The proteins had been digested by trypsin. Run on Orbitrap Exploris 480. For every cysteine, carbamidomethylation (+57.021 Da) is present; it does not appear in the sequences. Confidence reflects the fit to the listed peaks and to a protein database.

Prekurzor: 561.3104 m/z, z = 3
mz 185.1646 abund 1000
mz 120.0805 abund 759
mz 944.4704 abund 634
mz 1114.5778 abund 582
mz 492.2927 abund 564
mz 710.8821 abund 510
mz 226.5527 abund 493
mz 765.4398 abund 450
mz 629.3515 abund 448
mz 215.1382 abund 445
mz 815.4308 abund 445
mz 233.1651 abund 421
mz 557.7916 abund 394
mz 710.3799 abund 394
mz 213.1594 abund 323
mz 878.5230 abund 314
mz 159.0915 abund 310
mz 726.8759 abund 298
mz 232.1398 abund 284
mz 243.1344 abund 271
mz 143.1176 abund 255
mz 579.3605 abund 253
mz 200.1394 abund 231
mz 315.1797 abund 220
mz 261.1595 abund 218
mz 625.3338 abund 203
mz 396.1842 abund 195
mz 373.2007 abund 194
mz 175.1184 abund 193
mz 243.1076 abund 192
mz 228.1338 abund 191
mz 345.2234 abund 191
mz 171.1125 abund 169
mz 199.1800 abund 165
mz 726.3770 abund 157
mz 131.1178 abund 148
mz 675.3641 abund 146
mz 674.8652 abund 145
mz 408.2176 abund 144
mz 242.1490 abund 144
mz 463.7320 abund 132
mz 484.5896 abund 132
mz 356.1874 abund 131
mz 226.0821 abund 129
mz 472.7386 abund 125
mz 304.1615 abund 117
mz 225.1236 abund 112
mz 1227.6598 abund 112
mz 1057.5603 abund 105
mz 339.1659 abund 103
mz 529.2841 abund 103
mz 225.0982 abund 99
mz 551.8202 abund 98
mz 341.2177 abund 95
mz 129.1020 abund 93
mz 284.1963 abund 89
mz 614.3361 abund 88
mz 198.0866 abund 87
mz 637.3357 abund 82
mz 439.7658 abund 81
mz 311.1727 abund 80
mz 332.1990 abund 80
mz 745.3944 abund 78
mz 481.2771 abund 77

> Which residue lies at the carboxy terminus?
Arginine, symbol R.

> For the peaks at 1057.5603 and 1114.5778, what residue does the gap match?
The separation is 57.0175, consistent with glycine (G) at residue mass 57.0215.

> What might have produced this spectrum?
VLQNLGIEWHFIGR
Confidence: 99%

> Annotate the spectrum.
y1 at 175.1184, y2 at 232.1398, y3 at 345.2234, y4 at 492.2927, y5 at 629.3515, y5^2+ at 315.1797, y6 at 815.4308, y6^2+ at 408.2176, y7 at 944.4704, y7^2+ at 472.7386, y8 at 1057.5603, y8^2+ at 529.2841, y9 at 1114.5778, y9^2+ at 557.7916, y10 at 1227.6598, y10^2+ at 614.3361, b2 at 213.1594, b3 at 341.2177, y7-H2O^2+ at 463.7320, y12-H2O^2+ at 726.3770, y12-NH3^2+ at 726.8759, b13-H2O^2+ at 745.3944, a2 at 185.1646, int(LG-CO) at 143.1176, int(LG) at 171.1125, int(NL-CO) at 200.1394, int(IE-CO) at 215.1382, int(IE-H2O) at 225.1236, int(NL) at 228.1338, int(FI-CO) at 233.1651, int(LQ) at 242.1490, int(QN) at 243.1076, int(IE) at 243.1344, int(FI) at 261.1595, int(LGI) at 284.1963, imm. F at 120.0805, imm. W at 159.0915

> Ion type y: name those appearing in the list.
y1, y2, y3, y4, y5, y6, y7, y8, y9 and y10.

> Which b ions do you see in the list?
b2 and b3.

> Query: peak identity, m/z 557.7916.
The ion y9^2+ gives the peak at m/z 557.7916; it corresponds to the last 9 residues (GIEWHFIGR), charge 2+.

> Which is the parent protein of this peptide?
Pyridoxal phosphate homeostasis protein (Ferpe_0394, H9UAJ1), residues 71 to 84.